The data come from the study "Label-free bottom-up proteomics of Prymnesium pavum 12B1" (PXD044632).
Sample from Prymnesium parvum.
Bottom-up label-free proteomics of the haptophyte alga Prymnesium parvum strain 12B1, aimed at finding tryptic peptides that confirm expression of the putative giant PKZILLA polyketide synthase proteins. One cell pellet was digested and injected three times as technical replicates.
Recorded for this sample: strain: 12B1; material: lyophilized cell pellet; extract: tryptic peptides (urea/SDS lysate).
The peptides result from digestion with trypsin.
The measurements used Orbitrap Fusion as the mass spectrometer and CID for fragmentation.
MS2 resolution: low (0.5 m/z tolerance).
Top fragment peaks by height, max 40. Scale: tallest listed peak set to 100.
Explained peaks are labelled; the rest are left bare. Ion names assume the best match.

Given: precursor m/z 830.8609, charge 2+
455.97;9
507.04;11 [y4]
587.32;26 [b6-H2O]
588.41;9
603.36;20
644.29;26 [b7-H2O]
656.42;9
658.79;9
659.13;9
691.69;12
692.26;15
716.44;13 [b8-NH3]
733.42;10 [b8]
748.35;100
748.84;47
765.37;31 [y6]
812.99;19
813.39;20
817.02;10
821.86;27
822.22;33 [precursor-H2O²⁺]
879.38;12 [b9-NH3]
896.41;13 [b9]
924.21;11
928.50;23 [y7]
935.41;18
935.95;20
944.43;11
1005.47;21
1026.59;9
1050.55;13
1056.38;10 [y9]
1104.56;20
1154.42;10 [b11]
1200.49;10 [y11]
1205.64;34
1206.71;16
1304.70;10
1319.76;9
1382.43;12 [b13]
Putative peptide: FANQGSGAYEENNLF, probability 0.90
Modifications: none | Monoisotopic mass: 1659.7165 Da | Bonds covered: 6 of 14 | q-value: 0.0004 | Protein match: ABC1 atypical kinase-like domain-containing protein (AB1Y20_015467, A0AB34K1K6) | Protein positions: 680-694 | Taxon: Prymnesium parvum | Measured neutral mass: 1659.707 Da